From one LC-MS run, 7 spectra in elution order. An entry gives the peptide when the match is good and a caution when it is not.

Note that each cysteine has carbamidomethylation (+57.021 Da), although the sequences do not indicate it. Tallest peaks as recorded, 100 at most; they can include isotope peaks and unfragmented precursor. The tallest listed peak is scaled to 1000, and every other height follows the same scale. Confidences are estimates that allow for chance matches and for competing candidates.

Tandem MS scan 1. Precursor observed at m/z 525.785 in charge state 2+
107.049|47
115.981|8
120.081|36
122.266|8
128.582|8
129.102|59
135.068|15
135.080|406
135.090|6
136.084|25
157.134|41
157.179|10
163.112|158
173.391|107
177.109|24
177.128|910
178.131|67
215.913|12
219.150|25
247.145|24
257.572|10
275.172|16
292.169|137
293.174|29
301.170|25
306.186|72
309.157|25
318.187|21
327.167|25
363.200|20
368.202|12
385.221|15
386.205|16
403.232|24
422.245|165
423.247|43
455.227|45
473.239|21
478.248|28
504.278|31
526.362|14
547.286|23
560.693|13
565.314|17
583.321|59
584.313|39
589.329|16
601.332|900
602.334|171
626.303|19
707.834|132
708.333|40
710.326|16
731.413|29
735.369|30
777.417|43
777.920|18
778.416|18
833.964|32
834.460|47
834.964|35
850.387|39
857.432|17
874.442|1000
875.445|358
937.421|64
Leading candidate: no confident match
Precursor neutral mass: 1049.555 Da

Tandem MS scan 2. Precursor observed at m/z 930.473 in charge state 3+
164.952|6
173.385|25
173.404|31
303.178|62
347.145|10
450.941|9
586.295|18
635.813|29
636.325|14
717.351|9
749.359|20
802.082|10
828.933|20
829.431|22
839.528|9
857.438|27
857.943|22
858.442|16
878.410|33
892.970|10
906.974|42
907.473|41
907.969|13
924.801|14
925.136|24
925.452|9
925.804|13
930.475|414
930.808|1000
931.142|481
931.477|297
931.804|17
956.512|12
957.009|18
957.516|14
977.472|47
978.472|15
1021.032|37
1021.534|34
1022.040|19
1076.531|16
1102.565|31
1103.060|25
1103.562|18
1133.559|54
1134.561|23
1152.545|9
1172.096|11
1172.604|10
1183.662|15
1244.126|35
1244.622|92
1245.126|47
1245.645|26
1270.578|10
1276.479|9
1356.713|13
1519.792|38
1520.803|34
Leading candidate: none found
Precursor neutral mass: 2788.397 Da

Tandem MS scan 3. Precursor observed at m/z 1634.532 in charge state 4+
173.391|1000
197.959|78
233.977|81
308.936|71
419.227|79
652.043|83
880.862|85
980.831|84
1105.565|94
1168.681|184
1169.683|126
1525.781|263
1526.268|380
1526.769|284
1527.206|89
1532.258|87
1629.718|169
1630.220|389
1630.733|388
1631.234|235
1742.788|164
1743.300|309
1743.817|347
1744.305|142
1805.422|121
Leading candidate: none found
Precursor neutral mass: 6534.099 Da

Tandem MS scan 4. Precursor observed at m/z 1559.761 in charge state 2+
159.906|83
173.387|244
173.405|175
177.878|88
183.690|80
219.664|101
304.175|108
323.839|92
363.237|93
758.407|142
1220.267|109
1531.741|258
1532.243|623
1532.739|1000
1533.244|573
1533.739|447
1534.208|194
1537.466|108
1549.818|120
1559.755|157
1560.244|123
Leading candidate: no peptide assigned
Precursor neutral mass: 3117.507 Da

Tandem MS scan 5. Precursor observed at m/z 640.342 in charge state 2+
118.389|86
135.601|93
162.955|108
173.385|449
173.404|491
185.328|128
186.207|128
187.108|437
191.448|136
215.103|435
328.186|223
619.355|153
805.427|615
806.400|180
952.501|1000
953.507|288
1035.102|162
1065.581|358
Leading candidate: DVSGAFSARTIR
Match confidence: very low
Precursor neutral mass: 1278.669 Da
Peak assignments: 1065.581 = y10 | 215.103 = b2 | 187.108 = a2

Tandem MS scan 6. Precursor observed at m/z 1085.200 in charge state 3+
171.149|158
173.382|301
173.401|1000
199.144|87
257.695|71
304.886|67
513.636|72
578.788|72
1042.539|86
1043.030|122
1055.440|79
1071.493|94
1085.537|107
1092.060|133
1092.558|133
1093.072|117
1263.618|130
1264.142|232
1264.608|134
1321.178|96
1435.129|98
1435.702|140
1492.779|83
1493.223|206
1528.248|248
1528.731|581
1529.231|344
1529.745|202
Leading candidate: VVADDDLDEVVEEFATNLANLSSAATGFGKR
Match confidence: low
Precursor neutral mass: 3252.578 Da
Peak assignments: 1042.539 = y20^2 | 1092.060 = y21^2 | 1263.618 = y24^2 | 1528.248 = y29^2 | 199.144 = b2 | 1071.493 = b10 | 171.149 = a2 | 1092.558 = y21^2 isotope

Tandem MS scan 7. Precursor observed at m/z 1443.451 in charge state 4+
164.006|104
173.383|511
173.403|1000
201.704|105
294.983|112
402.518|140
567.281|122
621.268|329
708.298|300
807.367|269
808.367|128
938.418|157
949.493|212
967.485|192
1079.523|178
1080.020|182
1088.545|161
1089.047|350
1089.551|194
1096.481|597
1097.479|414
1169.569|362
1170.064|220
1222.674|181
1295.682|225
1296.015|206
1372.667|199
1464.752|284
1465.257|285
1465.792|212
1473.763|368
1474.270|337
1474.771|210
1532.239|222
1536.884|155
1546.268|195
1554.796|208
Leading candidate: no confident match
Precursor neutral mass: 5769.775 Da

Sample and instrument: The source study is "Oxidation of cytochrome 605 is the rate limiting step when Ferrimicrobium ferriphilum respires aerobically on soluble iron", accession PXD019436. Taxonomy: Ferrimicrobium acidiphilum DSM 19497. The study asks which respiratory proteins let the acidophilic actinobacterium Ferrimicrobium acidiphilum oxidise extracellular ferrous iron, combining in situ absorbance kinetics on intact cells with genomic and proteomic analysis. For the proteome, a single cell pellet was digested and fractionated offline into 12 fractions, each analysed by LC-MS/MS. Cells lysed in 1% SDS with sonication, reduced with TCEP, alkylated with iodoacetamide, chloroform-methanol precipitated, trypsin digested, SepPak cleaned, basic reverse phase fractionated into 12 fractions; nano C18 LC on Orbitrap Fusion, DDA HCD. The sample: run type: fraction series; strain: DSM 19497; material: cells; fraction: basic reverse phase fraction 04. The sample was digested using trypsin. Mass spectrometer Orbitrap Fusion, fragmentation HCD.